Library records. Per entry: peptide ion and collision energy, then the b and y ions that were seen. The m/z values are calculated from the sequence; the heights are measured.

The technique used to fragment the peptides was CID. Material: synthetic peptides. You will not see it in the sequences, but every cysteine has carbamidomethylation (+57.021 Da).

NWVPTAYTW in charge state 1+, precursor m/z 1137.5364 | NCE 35
400.198	2	b3
469.208	2	y3
497.251	1	b4
540.245	1	y4
598.298	1	b5
641.293	2	y5
669.336	11	b6
738.346	100	y6
832.399	19	b7
837.414	16	y7
933.446	24	b8
1023.493	2	y8

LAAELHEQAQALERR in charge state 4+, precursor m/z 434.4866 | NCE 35
166.114	1	y2²⁺
175.119	1	y1
185.128	4	b2
215.466	1	y5³⁺
256.166	1	b3
258.152	1	y6³⁺
281.831	1	y7³⁺
287.177	1	y4²⁺
318.179	1	b6²⁺
324.518	1	y8³⁺
331.220	1	y2
367.532	1	y9³⁺
382.701	1	b7²⁺
385.208	1	b4
413.218	1	y10³⁺
422.243	1	y7²⁺
450.913	8	y11³⁺
460.263	1	y3
482.248	1	b9²⁺
486.273	1	y8²⁺
493.927	1	y12³⁺
498.292	1	b5
517.606	100	y13³⁺
520.943	1	b14³⁺
541.285	40	y14³⁺
546.278	1	b10²⁺
550.794	2	y9²⁺
573.347	1	y4
581.796	1	b11²⁺
619.323	1	y10²⁺
635.351	1	b6
644.384	1	y5
675.865	1	y11²⁺
702.859	1	b13²⁺
740.387	1	y12²⁺
780.910	1	b14²⁺
892.452	1	b8
963.489	1	b9
1091.548	1	b10

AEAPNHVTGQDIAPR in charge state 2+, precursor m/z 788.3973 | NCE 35
272.124	6	b3
272.172	6	y2
343.209	6	y3
360.177	1	b7²⁺
369.177	1	b4
410.701	1	b8²⁺
429.227	1	y8²⁺
439.212	1	b9²⁺
456.293	26	y4
478.762	1	y9²⁺
483.220	1	b5
503.241	1	b10²⁺
547.291	9	y10²⁺
560.755	1	b11²⁺
571.320	4	y5
604.313	4	y11²⁺
617.297	1	b12²⁺
620.279	9	b6
652.815	40	b13²⁺
652.839	40	y12²⁺
688.357	100	y13²⁺
699.378	7	y6
701.341	1	b14²⁺
719.347	18	b7
752.879	2	y14²⁺
756.400	16	y7
820.395	4	b8
857.448	48	y8
877.416	1	b9
956.516	21	y9
1005.475	3	b10
1093.575	8	y10
1120.502	18	b11
1207.618	2	y11
1233.586	6	b12
1304.623	9	b13
1304.671	9	y12
1375.708	1	y13
1401.676	1	b14

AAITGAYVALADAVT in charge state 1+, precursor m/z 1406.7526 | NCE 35
405.198	1	y4
414.235	1	b5
476.235	1	y5
485.272	1	b6
589.319	1	y6
648.335	1	b7
660.356	1	y7
747.404	4	b8
759.425	1	y8
818.441	7	b9
922.488	1	y9
931.525	10	b10
993.525	1	y10
1002.562	12	b11
1050.547	1	y11
1117.589	13	b12
1151.594	1	y12
1188.626	42	b13
1264.678	1	y13
1287.694	100	b14
1335.715	1	y14

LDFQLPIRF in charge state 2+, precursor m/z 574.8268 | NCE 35
166.086	1	y1
229.118	5	b2
266.666	1	y4²⁺
322.187	7	y2
323.208	1	y5²⁺
376.187	7	b3
387.237	1	y6²⁺
435.271	5	y3
460.771	30	y7²⁺
492.287	25	b8²⁺
504.245	21	b4
518.285	1	y8²⁺
532.324	100	y4
617.329	45	b5
645.408	33	y5
714.382	1	b6
773.467	11	y6
827.466	4	b7
920.535	9	y7
983.567	2	b8
1035.562	3	y8

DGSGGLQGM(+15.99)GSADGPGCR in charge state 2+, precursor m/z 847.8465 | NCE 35
260.088	1	b3
317.109	1	b4
335.150	3	y2
374.131	3	b5
392.171	2	y3
487.215	9	b6
489.224	24	y4
512.203	1	y10²⁺
540.714	2	y11²⁺
546.245	100	y5
604.743	6	y12²⁺
615.273	18	b7
661.272	44	y6
661.285	44	y13²⁺
672.295	4	b8
689.796	6	y14²⁺
718.306	23	y15²⁺
732.309	27	y7
761.822	19	y16²⁺
790.333	28	y17²⁺
819.330	25	b9
819.341	25	y8
876.352	54	b10
876.363	54	y9
963.384	6	b11
1023.398	13	y10
1034.421	10	b12
1080.420	94	y11
1149.448	49	b13
1206.469	8	b14
1208.478	27	y12
1303.522	1	b15
1321.562	2	y13
1360.543	1	b16
1378.584	1	y14
1435.605	1	y15
1520.574	4	b17
1522.637	1	y16